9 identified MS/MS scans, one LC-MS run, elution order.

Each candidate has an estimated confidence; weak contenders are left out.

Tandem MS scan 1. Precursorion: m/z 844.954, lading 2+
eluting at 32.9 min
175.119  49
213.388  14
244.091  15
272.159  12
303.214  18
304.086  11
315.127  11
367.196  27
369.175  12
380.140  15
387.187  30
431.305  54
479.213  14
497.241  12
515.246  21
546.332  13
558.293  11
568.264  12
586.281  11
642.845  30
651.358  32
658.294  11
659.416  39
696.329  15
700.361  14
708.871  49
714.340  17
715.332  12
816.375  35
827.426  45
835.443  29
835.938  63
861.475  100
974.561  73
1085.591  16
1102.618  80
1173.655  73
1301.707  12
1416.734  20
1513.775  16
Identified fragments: 175.12: y1+ | 244.09: DQ internal | 272.16: b3+ | 303.21: y2+ | 315.13: DQA internal | 369.18: b4-H2O+ | 387.19: b4+ | 431.31: y3+ | 497.24: b5-H2O+ | 515.25: b5+ | 546.33: y4+ | 568.26: b6-H2O+ | 586.28: b6+ | 642.85: y11-NH3++ | 651.36: y11++ | 659.42: y5+ | 696.33: b7-H2O+ | 700.36: y12-NH3++ | 708.87: y12++ | 714.34: b7+ | 827.43: b8+ | 835.44: p-H2O++ | 835.94: p-NH3++ | 861.48: y7+ | 974.56: y8+ | 1085.59: y9-NH3+ | 1102.62: y9+ | 1173.66: y10+ | 1301.71: y11+ | 1416.73: y12+ | 1513.78: b14+
Best hit: TGIDQAQISDLDKKR picked at isotope +1 (confidence 99%)
Chemical formula: C70H122N22O26
Bond coverage: 11 of 14

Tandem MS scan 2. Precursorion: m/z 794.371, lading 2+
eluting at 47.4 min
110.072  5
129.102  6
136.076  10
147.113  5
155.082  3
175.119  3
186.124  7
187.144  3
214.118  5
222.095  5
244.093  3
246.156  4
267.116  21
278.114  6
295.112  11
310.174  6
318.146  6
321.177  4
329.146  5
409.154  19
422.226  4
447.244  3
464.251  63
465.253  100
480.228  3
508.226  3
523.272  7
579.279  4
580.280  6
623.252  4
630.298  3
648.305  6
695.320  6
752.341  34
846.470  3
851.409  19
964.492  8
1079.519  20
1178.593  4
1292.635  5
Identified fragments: 129.10: y1-H2O+ | 136.08: Imm-Y | 147.11: y1+ | 186.12: NV-CO internal | 214.12: NV internal | 267.12: a2+ | 278.11: YN internal | 295.11: b2+ | 321.18: y3+ | 329.15: NVD internal | 409.15: b3+ | 422.23: y4+ | 480.23: a4+ | 508.23: b4+ | 523.27: y5+ | 623.25: b5+ | 695.32: y7+ | 752.34: y8+ | 851.41: y9+ | 964.49: y10+ | 1079.52: y11+ | 1178.59: y12+ | 1292.64: y13+
Best hit: MYNVDLVGGDTTSSK picked at isotope +1 (confidence 99%)
Chemical formula: C66H107N17O26S
Bond coverage: 11 of 14

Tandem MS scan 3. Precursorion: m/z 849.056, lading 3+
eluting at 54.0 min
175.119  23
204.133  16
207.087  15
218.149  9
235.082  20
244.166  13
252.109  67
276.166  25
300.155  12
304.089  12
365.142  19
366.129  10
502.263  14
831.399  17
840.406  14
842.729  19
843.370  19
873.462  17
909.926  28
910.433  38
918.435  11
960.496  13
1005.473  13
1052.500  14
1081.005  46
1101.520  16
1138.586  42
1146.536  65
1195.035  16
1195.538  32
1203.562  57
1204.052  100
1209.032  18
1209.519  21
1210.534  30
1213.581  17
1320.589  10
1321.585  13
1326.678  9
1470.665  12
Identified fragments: 175.12: y1+ | 235.08: b2-NH3+ | 252.11: b2+ | 276.17: y2+ | 365.14: b3-H2O+ | 366.13: b3-NH3+ | 502.26: y4+ | 909.93: y14++ | 910.43: y14++ isotope | 1005.47: y8+ | 1052.50: y17++ | 1081.01: y18++ | 1146.54: y19++ | 1195.04: y20-NH3++ | 1195.54: y20-NH3++ isotope | 1203.56: y20++ | 1320.59: y10+ | 1321.59: y10+ isotope
Best hit: HNMGGIDLNRDWENFNQPETR picked at isotope +2 (confidence 99%)
Chemical formula: C107H159N35O36S
Bond coverage: 10 of 20

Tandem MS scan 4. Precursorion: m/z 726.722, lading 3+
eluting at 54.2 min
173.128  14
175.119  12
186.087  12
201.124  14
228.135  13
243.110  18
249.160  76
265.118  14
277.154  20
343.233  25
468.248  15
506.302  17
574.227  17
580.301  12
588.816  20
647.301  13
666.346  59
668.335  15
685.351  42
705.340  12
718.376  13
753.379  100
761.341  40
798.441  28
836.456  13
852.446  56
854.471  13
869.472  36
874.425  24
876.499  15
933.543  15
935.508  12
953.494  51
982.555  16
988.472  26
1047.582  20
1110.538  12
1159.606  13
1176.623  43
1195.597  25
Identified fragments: 186.09: GQ internal | 201.12: y2-NH3+ | 228.14: IN internal | 243.11: GGQ internal | 468.25: y4+ | 666.35: y6+ | 685.35: b6+ | 753.38: y7+ | 798.44: b7+ | 852.45: y8+ | 869.47: b8+ | 953.49: y9+ | 982.56: b9+ | 1195.60: y12+
Best hit: DKDINVIALGGQTVSPTSYAK picked at isotope +1 (confidence 90%)
Chemical formula: C95H157N25O33
Bond coverage: 9 of 20

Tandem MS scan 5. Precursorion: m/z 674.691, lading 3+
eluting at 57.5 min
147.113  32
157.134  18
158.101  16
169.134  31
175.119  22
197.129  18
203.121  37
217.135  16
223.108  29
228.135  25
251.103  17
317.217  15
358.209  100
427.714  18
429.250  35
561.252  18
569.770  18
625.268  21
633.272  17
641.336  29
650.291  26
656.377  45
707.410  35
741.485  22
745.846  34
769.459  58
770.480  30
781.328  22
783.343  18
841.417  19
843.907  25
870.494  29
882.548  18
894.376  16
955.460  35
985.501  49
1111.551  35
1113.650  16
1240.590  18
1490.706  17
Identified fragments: 147.11: y1+ | 358.21: y3+ | 429.25: y4+ | 561.25: b10-NH3++ | 569.77: b10++ | 656.38: y6+ | 769.46: y7+ | 783.34: b7+ | 882.55: y8+
Best hit: DGMHKDVVQQILNIAPNK picked at isotope +2 (confidence 85%); else something unlisted (confidence 15%)
Chemical formula: C87H146N26O27S
Bond coverage: 7 of 17

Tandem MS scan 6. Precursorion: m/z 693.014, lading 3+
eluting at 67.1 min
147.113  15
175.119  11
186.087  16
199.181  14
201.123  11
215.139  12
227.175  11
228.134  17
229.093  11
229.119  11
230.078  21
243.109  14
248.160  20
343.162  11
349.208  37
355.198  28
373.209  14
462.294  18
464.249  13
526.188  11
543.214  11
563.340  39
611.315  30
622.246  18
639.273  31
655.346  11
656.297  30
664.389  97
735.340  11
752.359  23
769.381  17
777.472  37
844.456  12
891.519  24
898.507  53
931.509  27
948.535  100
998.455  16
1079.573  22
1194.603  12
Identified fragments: 147.11: y1+ | 186.09: b2+ | 199.18: LI-CO internal | 201.12: DL-CO internal | 215.14: LT internal | 227.18: LI internal | 228.13: IN internal | 229.09: NN internal | 229.12: DL internal | 230.08: NN[Deamidated] internal | 243.11: NQ internal | 248.16: y2+ | 343.16: INN[Deamidated] internal | 349.21: y3+ | 462.29: y4+ | 526.19: b5-NH3+ | 543.21: b5+ | 563.34: y5+ | 639.27: b6-NH3+ | 656.30: b6+ | 664.39: y6+ | 752.36: b7-NH3+ | 769.38: b7+ | 777.47: y7+ | 891.52: y8+ | 931.51: y9-NH3+ | 948.54: y9+ | 998.46: b9+ | 1079.57: y10+ | 1194.60: y11+
Best hit: ANNQDLINN[Deamidated]MGNLTTLTTK (confidence 90%); else ANNQDLIN[Deamidated]NMGNLTTLTTK (confidence 5%)
The fragments leave the site open.
Chemical formula: C85H145N25O33S
Bond coverage: 15 of 18

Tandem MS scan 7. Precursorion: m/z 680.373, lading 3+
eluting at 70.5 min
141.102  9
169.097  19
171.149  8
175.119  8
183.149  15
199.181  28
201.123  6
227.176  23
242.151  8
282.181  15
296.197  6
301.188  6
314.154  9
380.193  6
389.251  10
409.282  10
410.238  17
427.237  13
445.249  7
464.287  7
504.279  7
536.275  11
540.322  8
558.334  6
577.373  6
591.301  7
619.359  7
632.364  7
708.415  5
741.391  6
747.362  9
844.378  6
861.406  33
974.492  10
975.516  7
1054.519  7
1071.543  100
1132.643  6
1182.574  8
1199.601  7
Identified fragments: 141.10: PA-CO internal | 169.10: PA internal | 175.12: y1+ | 199.18: a2+ | 201.12: SI internal | 227.18: b2+ | 242.15: IQ internal | 282.18: IPA internal | 389.25: y3+ | 410.24: PAIQ internal | 427.24: b4-H2O+ | 445.25: b4+ | 504.28: y4+ | 536.28: y9++ | 540.32: b5-H2O+ | 558.33: b5+ | 591.30: y10-H2O++ | 708.42: b7-H2O+ | 747.36: y6+ | 844.38: y7-NH3+ | 861.41: y7+ | 974.49: y8+ | 1054.52: y9-NH3+ | 1071.54: y9+ | 1182.57: y10-NH3+ | 1199.60: y10+
Best hit: LLMSIPAIQPINNEDLTR picked at isotope +1 (confidence 99%)
Chemical formula: C89H152N24O28S
Bond coverage: 11 of 17

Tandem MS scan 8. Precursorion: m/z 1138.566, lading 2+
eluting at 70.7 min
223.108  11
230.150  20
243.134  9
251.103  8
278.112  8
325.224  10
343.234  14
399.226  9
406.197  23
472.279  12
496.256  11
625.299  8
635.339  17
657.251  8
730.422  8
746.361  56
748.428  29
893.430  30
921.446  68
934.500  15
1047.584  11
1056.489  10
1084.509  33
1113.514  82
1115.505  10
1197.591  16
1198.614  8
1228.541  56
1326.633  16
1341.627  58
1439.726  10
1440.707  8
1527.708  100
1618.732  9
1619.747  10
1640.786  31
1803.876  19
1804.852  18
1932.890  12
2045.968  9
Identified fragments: 230.15: b2+ | 243.13: LE internal | 325.22: b3-H2O+ | 343.23: b3+ | 406.20: LEY internal | 472.28: b4+ | 635.34: b5+ | 730.42: b6-H2O+ | 746.36: y6+ | 748.43: b6+ | 893.43: y7+ | 934.50: b7+ | 1047.58: b8+ | 1056.49: y8+ | 1113.51: y9+ | 1228.54: y10+ | 1341.63: y11+ | 1527.71: y12+ | 1640.79: y13+ | 1932.89: y15+ | 2045.97: y16+
Best hit: TKLEYIWLDGYFPTQNMR picked at isotope +1 (confidence 99%)
Chemical formula: C106H155N25O29S
Bond coverage: 11 of 17

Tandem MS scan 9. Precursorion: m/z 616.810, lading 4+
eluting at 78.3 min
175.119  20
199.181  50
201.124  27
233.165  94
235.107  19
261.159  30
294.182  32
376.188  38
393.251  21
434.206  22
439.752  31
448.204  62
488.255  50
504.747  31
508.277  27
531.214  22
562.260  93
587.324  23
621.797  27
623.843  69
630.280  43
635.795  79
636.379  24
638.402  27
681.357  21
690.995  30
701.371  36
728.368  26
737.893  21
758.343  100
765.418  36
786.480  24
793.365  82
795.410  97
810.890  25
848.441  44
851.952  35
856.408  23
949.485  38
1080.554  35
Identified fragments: 201.12: LS internal | 233.17: FL-CO internal | 261.16: FL internal | 294.18: y2+ | 376.19: LDF internal | 393.25: y3+ | 439.75: y7++ | 448.20: b8++ | 488.26: y8-H2O++ | 504.75: b9++ | 508.28: y4+ | 531.21: b5+ | 562.26: b10++ | 630.28: b6+ | 635.80: b11++ | 636.38: y5+ | 691.00: b18+++ | 728.37: y12++ | 758.34: b7+ | 765.42: y6+ | 793.37: b14++ | 1080.55: y9+
Best hit: DRDGSVQHLDFLSDLEKDVFK picked at isotope +1 (confidence 99%)
Chemical formula: C108H167N29O37
Bond coverage: 14 of 20

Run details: The biological source of the sample is Maribacter sp. MAR_2009_72. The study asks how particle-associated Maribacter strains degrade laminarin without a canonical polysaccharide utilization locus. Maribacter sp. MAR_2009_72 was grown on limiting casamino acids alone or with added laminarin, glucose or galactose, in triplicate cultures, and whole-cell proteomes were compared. The sample: strain: MAR_2009_72 (DSM 29384); material: cells; medium: HaHa_100V with 0.3 g/L casamino acids; treatment: galactose; dose: 2 g/L; time: harvest at OD600 0.25. Proteins were digested with trypsin. Which instrument and fragmentation? Q Exactive HF and HCD.